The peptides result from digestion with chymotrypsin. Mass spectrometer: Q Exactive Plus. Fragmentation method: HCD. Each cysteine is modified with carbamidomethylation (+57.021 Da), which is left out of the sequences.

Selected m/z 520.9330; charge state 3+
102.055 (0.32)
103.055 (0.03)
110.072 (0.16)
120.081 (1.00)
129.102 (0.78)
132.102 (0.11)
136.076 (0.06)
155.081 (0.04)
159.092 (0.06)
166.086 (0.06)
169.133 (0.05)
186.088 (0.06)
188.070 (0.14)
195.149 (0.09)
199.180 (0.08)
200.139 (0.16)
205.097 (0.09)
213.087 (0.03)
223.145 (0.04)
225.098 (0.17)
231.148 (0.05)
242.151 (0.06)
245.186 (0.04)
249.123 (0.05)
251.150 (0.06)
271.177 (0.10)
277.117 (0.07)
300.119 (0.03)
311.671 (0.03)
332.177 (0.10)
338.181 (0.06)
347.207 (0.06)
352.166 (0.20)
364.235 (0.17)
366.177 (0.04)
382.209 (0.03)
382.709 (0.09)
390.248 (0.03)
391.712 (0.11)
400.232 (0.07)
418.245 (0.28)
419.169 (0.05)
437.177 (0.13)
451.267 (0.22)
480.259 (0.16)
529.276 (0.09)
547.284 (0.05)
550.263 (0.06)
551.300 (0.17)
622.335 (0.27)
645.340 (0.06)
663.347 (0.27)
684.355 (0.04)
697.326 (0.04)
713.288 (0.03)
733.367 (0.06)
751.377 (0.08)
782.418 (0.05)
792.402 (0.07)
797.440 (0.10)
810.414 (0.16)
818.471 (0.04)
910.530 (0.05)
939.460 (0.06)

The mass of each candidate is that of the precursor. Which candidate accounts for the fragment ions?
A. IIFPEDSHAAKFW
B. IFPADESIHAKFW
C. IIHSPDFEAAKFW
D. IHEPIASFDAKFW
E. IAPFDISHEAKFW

Option C: IIHSPDFEAAKFW. A count of matched b and y ions gives 7 for A, 4 for B, 13 for C, 5 for D and 4 for E.

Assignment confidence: almost certain
Fragment ions: y1 (205.097), y2 (352.166), y3 (480.259), y4 (551.300), y5 (622.335), y5^2 (311.671), y6 (751.377), b3 (364.235), b4 (451.267), b6 (663.347), b6^2 (332.177), b7 (810.414), b8 (939.460), y6-18 (733.367), b6-18 (645.340), b7-18 (792.402), a2 (199.180), a7 (782.418), internal-AK (200.139), internal-PD (213.087), internal-HS (225.098), internal-FE-28 (249.123), internal-IH (251.150), internal-AAK (271.177), internal-FE (277.117), internal-SPD (300.119), internal-IHS (338.181), internal-AKF (347.207), internal-AAKF (418.245), internal-HSPD (437.177), imm(E) (102.055), imm(H) (110.072), imm(F) (120.081), imm(W) (159.092)